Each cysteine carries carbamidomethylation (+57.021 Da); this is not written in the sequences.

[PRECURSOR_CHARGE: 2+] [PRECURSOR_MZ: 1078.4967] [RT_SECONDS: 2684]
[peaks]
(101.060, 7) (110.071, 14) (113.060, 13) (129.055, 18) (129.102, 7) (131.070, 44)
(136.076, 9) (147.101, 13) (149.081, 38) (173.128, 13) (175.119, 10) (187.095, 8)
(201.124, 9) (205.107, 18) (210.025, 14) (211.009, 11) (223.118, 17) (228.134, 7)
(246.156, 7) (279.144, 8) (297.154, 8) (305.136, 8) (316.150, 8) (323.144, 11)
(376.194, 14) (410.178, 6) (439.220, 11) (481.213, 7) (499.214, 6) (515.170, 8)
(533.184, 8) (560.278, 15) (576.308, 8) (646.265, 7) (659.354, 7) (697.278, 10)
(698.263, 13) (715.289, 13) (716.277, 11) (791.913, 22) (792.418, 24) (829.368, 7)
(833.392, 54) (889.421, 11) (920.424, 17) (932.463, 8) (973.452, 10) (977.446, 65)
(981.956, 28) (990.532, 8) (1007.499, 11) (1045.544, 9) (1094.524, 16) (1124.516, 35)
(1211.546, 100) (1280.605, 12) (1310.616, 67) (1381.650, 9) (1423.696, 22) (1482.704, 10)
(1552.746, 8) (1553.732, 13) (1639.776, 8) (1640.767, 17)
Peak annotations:
173.128  a2
175.119  y1
201.124  b2
228.134  internal IN
316.150  b3
376.194  y3
499.214  b5-H2O
576.308  y5
715.289  b7-H2O
716.277  b7-NH3
833.392  y7
920.424  y8
977.446  y9
1124.516  y10
1211.546  y11
1310.616  y12
1423.696  y13
1552.746  y14
1639.776  y15
Plausible peptides:
#1 SIDSNSEIVSFGSPCSINSR - 99%
Molecular formula: C88H142N26O35S
Precursor mass error: -2.9 ppm
Explained intensity: 45%
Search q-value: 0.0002
Protein match: Leukemia inhibitory factor receptor (LIFR, P42702)
Residues: 1047-1066
Species: Homo sapiens
Observed mass: 2154.979 Da
Order not shown by the fragments: S1-I2, S4-N5, P14-C15, S16-I17, N18-S19

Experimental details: The analysed material came from Homo sapiens. The sample: material: cultured cells incubated with human plasma; treatment: human plasma and biotin (TurboID proximity labeling); extract: streptavidin pull-down of biotinylated proteins. Protein digestion was performed with trypsin. MS/MS on Q Exactive, fragmentation by HCD.